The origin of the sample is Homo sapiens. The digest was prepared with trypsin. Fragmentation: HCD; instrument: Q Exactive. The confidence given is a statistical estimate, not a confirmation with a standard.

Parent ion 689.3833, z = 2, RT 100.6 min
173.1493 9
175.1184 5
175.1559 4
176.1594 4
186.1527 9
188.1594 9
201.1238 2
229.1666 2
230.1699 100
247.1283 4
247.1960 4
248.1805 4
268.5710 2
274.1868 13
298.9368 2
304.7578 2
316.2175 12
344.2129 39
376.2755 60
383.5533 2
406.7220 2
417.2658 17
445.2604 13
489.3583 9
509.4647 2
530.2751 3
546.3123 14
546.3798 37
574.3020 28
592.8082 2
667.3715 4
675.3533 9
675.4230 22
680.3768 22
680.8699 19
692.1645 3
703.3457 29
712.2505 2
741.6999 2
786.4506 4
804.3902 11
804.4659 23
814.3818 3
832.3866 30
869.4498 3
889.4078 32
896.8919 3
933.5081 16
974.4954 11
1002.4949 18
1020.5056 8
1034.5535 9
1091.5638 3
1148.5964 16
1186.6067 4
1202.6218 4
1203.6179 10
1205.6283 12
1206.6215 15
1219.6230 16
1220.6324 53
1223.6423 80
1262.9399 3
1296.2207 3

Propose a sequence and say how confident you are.
[+229.1629]-NTEEEGLK[+229.1629]
Estimated confidence: secure, 99%
Alternative assignments: none

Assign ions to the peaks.
mz,ion
230.17,intact tag
376.28,y1
344.21,b1
546.38,y3
889.41,b6
832.39,b5
703.35,b4
574.30,b3
804.47,y5
675.42,y4
680.38,precursor-H2O++
680.87,precursor-NH3++
1002.49,b7
417.27,a2
933.51,y6
546.31,a3
445.26,b2
316.22,a1
804.39,a5
974.50,a7
1034.55,y7
675.35,a4
489.36,y2
786.45,y5-H2O
814.38,b5-H2O

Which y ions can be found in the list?
y1, y2, y3, y4, y5, y6 and y7.

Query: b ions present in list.
b1, b2, b3, b4, b5, b6 and b7.

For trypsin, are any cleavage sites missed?
Zero missed sites.